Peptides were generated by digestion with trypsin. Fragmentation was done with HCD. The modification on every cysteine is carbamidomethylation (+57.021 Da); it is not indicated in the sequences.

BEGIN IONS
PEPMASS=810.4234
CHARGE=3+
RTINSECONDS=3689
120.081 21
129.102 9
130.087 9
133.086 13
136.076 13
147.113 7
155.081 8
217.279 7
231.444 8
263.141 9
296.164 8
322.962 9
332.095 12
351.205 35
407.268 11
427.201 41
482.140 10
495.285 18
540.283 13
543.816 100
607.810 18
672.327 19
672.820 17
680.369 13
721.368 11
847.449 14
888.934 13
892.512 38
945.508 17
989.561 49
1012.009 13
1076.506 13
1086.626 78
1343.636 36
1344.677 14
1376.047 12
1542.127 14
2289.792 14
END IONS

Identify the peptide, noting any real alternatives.
[Gln->pyro-Glu]-QALMLLHGHTEEPPGLSLDFLK
Probability correct: 99%
Other candidates: none

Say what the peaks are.
147.113 (y1); 407.268 (y3); 892.512 (y8); 989.561 (y9); 495.285 (y9(2+)); 1086.626 (y10); 543.816 (y10(2+)); 888.934 (y16(2+)); 945.508 (y17(2+)); 296.164 (b3); 427.201 (b4); 540.283 (b5); 847.449 (b8); 607.810 (b11(2+)); 1343.636 (b12); 672.327 (b12(2+)); 1012.009 (b19(2+)); 129.102 (y1-H2O); 130.087 (y1-NH3); 155.081 (a2); 120.081 (imm. F)

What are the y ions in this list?
y1, y3, y8, y9, y10, y16 and y17.

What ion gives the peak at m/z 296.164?
Peak at m/z 296.164, assigned b3: the first 3 residues (QAL), charge 1+.